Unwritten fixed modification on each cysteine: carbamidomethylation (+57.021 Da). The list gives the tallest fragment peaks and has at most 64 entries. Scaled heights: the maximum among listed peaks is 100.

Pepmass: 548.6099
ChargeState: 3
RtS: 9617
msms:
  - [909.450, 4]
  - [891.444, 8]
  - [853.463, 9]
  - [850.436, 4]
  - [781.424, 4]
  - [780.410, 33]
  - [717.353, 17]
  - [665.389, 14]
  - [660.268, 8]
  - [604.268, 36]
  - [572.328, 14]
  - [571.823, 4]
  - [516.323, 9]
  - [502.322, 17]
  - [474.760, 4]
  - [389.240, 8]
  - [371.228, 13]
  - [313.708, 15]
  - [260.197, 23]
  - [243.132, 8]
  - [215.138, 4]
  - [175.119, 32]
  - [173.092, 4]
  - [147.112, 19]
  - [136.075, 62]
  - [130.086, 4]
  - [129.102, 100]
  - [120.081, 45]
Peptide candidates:
- EGSKYGIEDYLEIK 95%
- EGSKYGLEDYLEIK 5%
Formula: C74H114N16O26 | Precursor error: -0.7 ppm | Explained intensity: 71% | Bond coverage: 7 of 13 | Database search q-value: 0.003 | Protein's organism: Pseudomonas putida | Residues whose order the peaks leave open: E1-I7
Ion assignments for the leading candidate: {"129.102": "y(1)-H2O", "130.086": "y(1)-NH3", "136.075": "imm. Y", "147.112": "y(1)", "215.138": "int(IE-CO)", "243.132": "int(IE)", "260.197": "y(2)", "371.228": "y(3)-H2O", "389.240": "y(3)", "502.322": "y(4)", "604.268": "b(6)-H2O", "665.389": "y(5)", "717.353": "b(7)-H2O", "780.410": "y(6)", "891.444": "y(7)-H2O", "909.450": "y(7)"}

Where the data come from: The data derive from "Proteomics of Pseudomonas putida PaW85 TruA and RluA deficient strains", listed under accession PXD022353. The sample comes from Pseudomonas putida KT2440. The sample: strain: PaW85 (KT2440 isogenic); material: whole cells; genotype: wild type; medium: M9 glucose + casamino acids; time: mid-log phase. Proteins were cut into peptides with trypsin. The instrument used was LTQ Orbitrap XL.